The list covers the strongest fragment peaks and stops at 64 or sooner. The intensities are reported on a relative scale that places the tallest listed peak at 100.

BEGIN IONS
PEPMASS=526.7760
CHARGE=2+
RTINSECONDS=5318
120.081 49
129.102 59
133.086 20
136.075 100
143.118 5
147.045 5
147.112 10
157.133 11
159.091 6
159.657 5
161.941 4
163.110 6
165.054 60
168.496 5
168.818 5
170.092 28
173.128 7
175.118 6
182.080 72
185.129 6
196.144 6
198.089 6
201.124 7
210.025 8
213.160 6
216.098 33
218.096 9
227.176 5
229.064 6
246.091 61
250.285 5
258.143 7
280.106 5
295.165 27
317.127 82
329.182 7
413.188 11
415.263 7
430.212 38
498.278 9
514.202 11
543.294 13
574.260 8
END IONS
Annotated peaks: {"136.075": "Imm-Y", "317.127": "b3+", "182.080": "y1+", "246.091": "b2+", "430.212": "b4+", "216.098": "int. SQ", "295.165": "y2+", "543.294": "b5+", "413.188": "b4-NH3+", "157.133": "int. AL-CO", "218.096": "a2+", "173.128": "int. LS-CO", "201.124": "int. LS", "329.182": "int. LSQ", "185.129": "int. AL", "229.064": "b2-NH3+", "198.089": "int. SQ-H2O", "227.176": "int. LL"}
Best hit: NMALLSQLY (very strong)
Mods: none
Calculated mass: 1051.5372 Da
Error: +0.2 ppm
Explained intensity: 59%
Species: Mus musculus
Measured neutral mass: 1051.537 Da
Termini: one end was not made by the enzyme

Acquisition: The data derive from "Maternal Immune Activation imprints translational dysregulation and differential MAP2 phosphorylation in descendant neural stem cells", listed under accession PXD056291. Biological source: Mus musculus. Sample conditions: material: neural stem cell line from fetal forebrain. The protease here was trypsin. Note that the instrument was Q Exactive.